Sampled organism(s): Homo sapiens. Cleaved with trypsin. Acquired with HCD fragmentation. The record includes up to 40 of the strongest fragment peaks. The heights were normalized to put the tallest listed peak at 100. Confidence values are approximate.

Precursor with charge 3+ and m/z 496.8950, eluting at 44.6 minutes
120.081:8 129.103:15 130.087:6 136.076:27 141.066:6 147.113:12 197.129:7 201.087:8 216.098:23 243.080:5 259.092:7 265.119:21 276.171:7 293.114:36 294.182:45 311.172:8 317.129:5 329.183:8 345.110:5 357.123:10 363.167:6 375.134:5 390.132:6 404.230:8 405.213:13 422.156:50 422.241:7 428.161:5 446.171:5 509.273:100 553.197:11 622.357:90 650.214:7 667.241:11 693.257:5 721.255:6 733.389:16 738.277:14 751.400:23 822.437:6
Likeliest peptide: YEEMNAEISQFK, 99%
PTMs: none
Chemical formula: C65H97N15O23S
Precursor error: +2.0 ppm
Intensity explained: 95%
Protein's organism: Homo sapiens
Neutral mass: 1487.663 Da
Fragment ions:
- 509.273: y4
- 622.357: y5
- 422.156: b3
- 294.182: y2
- 293.114: b2
- 136.076: imm. Y
- 751.400: y6
- 216.098: int(SQ)
- 265.119: a2
- 733.389: y6-H2O
- 129.103: y1-H2O
- 738.277: b6
- 405.213: y3-NH3
- 147.113: y1
- 553.197: b4
- 667.241: b5
- 357.123: int(EMN-H2O)
- 120.081: imm. F
- 329.183: int(ISQ)
- 404.230: y3-H2O
- 201.087: int(AE)
- 311.172: int(ISQ-H2O)
- 422.241: y3
- 276.171: y2-H2O
- 259.092: int(EE)
- 650.214: b5-NH3
- 363.167: int(SQF)
- 721.255: b6-NH3
- 130.087: y1-NH3
- 822.437: y7
- 390.132: int(EEM)
- 375.134: int(EMN)
- 317.129: int(MNA)
- 446.171: int(EMNA)